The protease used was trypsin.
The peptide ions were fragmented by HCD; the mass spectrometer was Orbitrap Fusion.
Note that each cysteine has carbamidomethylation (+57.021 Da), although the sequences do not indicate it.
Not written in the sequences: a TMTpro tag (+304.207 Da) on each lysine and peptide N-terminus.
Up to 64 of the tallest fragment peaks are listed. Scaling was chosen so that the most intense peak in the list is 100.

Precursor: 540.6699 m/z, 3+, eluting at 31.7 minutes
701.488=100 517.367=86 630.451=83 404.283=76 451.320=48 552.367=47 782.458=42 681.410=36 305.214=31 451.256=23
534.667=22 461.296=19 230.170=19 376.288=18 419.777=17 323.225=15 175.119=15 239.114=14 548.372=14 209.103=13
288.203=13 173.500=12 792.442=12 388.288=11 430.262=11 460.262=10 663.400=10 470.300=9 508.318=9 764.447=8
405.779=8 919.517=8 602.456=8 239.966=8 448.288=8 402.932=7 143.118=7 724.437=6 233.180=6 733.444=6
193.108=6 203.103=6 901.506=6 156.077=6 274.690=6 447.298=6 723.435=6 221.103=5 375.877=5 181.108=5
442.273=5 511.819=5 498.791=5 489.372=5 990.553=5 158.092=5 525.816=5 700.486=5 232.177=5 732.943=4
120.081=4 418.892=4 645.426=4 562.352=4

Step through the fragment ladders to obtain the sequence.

Precursor m/z 540.6699, charge 3+, neutral mass 1618.988 Da.

y series, read from the C-terminus, starting from water plus a proton (19.018):
y1 451.320: +432.302 = K(+304.21)
y2 552.367: +101.047 = T
y3 681.410: +129.043 = E
y4 782.458: +101.048 = T
y5 919.517: +137.059 = H
y6 990.553: +71.036 = A
Beyond the last y ion, up to the whole peptide (MH+): 629.44 = a gap (residues unknown)

b ions, from the N-terminus, starting at a proton (1.007):
b1 404.283: +403.276 = V with the terminal +304.21
b2 517.367: +113.084 = L/I
b3 630.451: +113.084 = L/I
b4 701.488: +71.037 = A

The peptide comes out as VIIAHTETK, calculated mass 1618.990 Da. Note that the steps do not separate L from I.

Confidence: 0.99
Marked peaks:
mz,ion
181.108,internal AH-CO
209.103,internal AH
221.103,internal HT-H2O
239.114,internal HT
305.214,tag ion
376.288,a1
404.283,b1
419.777,b5^2
451.256,y5-H2O^2
451.320,y1
460.262,y5^2
461.296,b6-H2O^2
470.300,b6^2
489.372,a2
517.367,b2
525.816,b7-H2O^2
534.667,precursor-H2O^3
552.367,y2
602.456,a3
630.451,b3
663.400,y3-H2O
681.410,y3
701.488,b4
764.447,y4-H2O
782.458,y4
901.506,y5-H2O
919.517,y5
990.553,y6